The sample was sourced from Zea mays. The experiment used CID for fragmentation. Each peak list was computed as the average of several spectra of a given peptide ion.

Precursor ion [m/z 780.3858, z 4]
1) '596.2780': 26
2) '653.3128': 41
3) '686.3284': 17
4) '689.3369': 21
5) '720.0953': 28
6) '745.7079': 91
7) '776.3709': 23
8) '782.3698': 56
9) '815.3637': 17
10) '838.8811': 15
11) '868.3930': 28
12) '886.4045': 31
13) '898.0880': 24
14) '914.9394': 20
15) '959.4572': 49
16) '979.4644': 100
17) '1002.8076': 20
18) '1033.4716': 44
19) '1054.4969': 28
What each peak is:
ion	m/z
y8	868.39
y10	1054.50
y11++	596.28
y15++	838.88
y18++	979.46
y18+++	653.31
y26+++	959.46
b6	686.33
b7	815.36
b8	886.40
b9	1033.47
b16++	914.94
Best match: LEGKEEEAFKPALEQEVHSVDEVYAGSK 90%
Modifications: none | Chemical formula: C137H212N34O49 | Calculated monoisotopic mass: 3117.5142 Da | Bonds covered: 11 of 27